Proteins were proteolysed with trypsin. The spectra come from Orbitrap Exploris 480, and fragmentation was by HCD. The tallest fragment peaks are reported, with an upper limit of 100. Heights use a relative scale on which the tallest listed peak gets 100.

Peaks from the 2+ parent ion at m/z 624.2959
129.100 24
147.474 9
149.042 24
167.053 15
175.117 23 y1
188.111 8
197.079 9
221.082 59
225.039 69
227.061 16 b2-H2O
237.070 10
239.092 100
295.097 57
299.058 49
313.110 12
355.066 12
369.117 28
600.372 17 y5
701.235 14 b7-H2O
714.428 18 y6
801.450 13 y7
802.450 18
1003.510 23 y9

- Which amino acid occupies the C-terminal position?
  R (arginine).

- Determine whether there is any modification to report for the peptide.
  Modifications to report: none.

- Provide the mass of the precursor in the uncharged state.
  Using (m/z − 1.00728) × 2, the mass is 1246.577 Da.

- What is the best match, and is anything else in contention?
  EDDSSNAQLLR (0.99)